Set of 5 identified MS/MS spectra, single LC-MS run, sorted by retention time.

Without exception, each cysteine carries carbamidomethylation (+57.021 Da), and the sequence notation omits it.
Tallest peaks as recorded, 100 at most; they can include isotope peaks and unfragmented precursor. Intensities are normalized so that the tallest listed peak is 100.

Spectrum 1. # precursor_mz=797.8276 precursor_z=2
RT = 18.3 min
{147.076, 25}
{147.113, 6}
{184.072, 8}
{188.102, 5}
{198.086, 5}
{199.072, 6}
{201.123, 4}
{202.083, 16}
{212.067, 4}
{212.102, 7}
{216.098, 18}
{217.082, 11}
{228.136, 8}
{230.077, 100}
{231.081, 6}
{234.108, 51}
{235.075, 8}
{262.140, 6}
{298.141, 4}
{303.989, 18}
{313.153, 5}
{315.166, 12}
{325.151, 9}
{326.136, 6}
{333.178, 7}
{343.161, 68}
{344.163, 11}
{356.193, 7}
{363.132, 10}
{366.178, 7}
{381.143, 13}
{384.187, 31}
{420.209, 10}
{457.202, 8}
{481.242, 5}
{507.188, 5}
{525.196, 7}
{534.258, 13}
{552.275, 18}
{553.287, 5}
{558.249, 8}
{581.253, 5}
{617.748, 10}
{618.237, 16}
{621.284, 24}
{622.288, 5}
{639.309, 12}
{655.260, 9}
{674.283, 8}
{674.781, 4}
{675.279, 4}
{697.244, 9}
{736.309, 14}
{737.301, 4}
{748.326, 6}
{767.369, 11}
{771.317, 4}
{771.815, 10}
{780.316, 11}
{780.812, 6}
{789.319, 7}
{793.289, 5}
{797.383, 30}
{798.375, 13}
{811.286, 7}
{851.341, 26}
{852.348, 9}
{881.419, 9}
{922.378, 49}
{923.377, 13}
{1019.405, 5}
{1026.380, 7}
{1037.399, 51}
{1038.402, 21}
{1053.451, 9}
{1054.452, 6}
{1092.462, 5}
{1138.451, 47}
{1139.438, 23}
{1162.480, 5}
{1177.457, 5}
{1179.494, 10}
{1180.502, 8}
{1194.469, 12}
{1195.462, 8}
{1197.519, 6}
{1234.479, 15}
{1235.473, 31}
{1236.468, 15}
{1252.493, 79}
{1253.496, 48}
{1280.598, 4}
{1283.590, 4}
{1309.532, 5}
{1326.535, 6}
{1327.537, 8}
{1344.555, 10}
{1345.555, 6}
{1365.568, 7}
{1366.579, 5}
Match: NDINTDADDSNSADK (0.99)
Annotation: 147.113 y1 | 188.102 internal NT-CO | 198.086 internal NT-H2O | 199.072 internal TD-H2O | 202.083 a2 | 212.067 b2-H2O | 216.098 internal NT | 217.082 internal TD | 228.136 internal IN | 230.077 b2 | 231.081 b2 M+1 | 262.140 y2 | 315.166 a3 | 325.151 b3-H2O | 326.136 b3-NH3 | 333.178 y3 | 343.161 b3 | 344.163 b3 M+1 | 420.209 y4 | 457.202 b4 | 534.258 y5 | 558.249 b5 | 617.748 y12-H2O++ | 618.237 y12-NH3++ | 621.284 y6 | 622.288 y6 M+1 | 655.260 b6-H2O | 674.283 y13-H2O++ | 674.781 y13-H2O++ M+1 | 675.279 y13-H2O++ M+2 | 736.309 y7 | 789.319 precursor-NH3++ | 851.341 y8 | 852.348 y8 M+1 | 922.378 y9 | 923.377 y9 M+1 | 1019.405 y10-H2O | 1037.399 y10 | 1038.402 y10 M+1 | 1138.451 y11 | 1234.479 y12-H2O | 1235.473 y12-NH3 | 1236.468 y12-NH3 M+1 | 1252.493 y12 | 1253.496 y12 M+1 | 1365.568 y13 | 1366.579 y13 M+1

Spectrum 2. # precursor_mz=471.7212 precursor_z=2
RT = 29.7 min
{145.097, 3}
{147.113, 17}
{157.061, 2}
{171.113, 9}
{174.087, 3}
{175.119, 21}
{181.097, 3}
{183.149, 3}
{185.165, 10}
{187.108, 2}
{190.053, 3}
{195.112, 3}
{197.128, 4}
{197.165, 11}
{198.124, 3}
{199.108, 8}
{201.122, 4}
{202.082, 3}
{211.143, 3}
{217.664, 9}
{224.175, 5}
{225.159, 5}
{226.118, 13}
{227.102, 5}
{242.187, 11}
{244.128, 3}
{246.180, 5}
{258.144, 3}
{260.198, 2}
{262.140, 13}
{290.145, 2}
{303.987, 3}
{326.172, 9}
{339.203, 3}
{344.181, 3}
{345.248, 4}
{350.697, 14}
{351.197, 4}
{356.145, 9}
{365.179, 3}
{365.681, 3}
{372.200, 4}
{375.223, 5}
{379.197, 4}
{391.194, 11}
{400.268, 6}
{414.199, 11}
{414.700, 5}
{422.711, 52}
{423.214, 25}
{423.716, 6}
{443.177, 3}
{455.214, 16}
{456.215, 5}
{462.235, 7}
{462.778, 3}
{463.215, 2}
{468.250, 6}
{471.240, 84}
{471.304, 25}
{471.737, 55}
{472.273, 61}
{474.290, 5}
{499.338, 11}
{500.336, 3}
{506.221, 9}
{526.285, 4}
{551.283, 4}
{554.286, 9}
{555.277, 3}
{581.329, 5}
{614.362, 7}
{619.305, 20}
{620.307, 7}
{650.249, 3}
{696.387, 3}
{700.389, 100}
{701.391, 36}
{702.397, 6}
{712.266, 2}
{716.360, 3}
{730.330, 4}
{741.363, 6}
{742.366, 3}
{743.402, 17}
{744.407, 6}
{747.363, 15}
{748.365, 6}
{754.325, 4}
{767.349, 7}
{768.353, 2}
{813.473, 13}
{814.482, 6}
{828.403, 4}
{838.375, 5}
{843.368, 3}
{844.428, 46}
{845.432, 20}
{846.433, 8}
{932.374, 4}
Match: NSCISSFK (0.90)
Annotation: 147.113 y1 | 174.087 a2 | 202.082 b2 | 463.215 precursor-NH3++ | 468.250 y4 | 581.329 y5 | 741.363 y6 | 742.366 y6 M+1 | 828.403 y7
Probable second peptide in the scan: KLPEEVVK, 2+, precursor 471.29. Ions: 242.187 b2 | 246.180 y2 | 345.248 y3 | 474.290 y4 | 700.389 y6 | 813.473 y7

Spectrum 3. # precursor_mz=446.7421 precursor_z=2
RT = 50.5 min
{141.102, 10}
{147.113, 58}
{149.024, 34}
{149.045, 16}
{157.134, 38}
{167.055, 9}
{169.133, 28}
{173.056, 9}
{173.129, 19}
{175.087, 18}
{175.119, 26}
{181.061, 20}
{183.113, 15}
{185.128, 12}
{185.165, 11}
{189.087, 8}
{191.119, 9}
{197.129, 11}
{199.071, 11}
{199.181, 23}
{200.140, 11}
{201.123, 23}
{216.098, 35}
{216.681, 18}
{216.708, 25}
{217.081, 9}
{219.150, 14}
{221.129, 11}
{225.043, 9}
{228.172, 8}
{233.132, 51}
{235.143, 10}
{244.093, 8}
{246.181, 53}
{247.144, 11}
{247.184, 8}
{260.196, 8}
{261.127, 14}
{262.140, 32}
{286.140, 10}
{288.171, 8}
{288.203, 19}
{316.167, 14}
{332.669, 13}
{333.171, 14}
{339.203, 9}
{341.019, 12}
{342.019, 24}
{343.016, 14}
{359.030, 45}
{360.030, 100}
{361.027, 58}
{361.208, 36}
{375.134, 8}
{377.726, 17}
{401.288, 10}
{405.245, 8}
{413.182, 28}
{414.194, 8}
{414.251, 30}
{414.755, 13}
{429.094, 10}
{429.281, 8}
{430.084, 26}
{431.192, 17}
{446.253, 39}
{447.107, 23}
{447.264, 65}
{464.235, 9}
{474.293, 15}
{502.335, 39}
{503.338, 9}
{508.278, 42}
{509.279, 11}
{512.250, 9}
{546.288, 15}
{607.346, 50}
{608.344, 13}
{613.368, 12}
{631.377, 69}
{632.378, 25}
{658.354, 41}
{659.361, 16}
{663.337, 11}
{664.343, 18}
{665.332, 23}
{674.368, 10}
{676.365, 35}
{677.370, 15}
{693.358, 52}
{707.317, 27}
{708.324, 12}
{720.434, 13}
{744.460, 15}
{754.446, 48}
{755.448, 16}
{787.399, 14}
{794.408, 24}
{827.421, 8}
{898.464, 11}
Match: GDIVFVDK (0.90)
Annotation: 147.113 y1 | 173.056 b2 | 262.140 y2 | 286.140 b3 | 361.208 y3 | 508.278 y4 | 509.279 y4 M+1 | 607.346 y5 | 608.344 y5 M+1 | 720.434 y6

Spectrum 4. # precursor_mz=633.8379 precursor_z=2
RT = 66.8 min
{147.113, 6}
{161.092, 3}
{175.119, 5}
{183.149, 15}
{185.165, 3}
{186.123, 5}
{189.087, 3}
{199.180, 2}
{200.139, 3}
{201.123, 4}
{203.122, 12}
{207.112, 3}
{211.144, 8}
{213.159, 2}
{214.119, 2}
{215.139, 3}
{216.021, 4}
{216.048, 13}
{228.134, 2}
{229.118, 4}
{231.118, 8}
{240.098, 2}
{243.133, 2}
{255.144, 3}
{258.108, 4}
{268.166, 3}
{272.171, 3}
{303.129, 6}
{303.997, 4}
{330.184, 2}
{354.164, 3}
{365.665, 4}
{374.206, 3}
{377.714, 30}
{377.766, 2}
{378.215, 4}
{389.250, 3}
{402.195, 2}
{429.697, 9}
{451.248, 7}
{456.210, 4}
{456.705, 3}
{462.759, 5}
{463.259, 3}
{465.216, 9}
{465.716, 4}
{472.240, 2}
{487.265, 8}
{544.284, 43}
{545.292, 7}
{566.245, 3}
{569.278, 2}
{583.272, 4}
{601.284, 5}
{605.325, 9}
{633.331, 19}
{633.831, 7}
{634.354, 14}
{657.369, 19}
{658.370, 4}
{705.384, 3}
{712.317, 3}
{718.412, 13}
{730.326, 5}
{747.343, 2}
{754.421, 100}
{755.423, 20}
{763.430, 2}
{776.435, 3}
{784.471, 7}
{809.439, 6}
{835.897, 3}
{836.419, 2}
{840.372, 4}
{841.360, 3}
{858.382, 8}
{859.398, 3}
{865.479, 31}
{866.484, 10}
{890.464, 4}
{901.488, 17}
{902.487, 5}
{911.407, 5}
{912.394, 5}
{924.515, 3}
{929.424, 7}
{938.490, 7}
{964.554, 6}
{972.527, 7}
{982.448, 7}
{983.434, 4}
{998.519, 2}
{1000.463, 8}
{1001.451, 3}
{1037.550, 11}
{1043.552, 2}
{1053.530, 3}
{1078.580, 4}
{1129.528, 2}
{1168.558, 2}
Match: TSNVFLTDTIR (0.90)
Annotation: 161.092 a2 | 175.119 y1 | 189.087 b2 | 303.129 b3 | 389.250 y3 | 402.195 b4 | 605.325 y5 | 718.412 y6 | 865.479 y7 | 866.484 y7 M+1 | 964.554 y8 | 1078.580 y9

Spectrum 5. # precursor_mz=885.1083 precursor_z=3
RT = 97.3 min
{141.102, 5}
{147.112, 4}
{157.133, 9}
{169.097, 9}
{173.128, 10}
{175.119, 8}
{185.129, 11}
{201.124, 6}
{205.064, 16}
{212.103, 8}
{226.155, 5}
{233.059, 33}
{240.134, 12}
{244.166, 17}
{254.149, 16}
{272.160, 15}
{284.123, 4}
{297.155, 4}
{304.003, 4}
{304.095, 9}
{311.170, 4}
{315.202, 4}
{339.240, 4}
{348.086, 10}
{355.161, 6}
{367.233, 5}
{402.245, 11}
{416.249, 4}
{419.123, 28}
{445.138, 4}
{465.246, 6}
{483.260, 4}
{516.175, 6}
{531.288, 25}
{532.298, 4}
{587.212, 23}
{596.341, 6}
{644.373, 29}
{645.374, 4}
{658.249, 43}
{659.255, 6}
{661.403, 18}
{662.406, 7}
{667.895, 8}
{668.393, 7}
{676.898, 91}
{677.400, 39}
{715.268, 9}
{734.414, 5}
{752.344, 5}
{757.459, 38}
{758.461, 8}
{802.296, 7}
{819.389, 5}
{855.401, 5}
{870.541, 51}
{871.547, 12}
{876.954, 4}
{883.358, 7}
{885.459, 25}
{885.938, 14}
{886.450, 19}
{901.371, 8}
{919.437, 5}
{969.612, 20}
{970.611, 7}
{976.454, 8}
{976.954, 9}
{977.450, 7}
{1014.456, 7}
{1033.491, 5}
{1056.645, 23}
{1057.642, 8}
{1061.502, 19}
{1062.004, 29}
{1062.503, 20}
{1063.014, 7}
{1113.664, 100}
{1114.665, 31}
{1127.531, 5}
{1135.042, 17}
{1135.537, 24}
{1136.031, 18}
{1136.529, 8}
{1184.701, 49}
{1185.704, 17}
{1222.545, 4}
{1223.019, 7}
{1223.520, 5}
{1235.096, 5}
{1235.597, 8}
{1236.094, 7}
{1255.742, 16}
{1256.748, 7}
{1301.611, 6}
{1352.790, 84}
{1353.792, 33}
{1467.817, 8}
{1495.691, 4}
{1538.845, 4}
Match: LASLFGLDQAAAGHGNEFFQYTAPK (0.90)
Annotation: 147.112 y1 | 157.133 a2 | 185.129 b2 | 226.155 y2-H2O | 244.166 y2 | 254.149 b3-H2O | 272.160 b3 | 315.202 y3 | 367.233 b4-H2O | 416.249 y4 | 819.389 y15++ | 976.454 y18++ | 976.954 y18++ M+1 | 977.450 y18++ M+2 | 1061.502 y20++ | 1062.004 y20++ M+1 | 1062.503 y20++ M+2 | 1135.042 y21++ | 1135.537 y21++ M+1 | 1136.031 y21++ M+2 | 1136.529 y21++ M+3 | 1235.096 y23++ | 1235.597 y23++ M+1 | 1236.094 y23++ M+2 | 1301.611 y11 | 1495.691 y13

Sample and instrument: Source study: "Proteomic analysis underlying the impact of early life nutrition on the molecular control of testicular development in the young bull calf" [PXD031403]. Species of origin: Bos taurus. Sample details: material: testes parenchyma. Proteolytic enzyme: trypsin. Acquired on Q Exactive with HCD.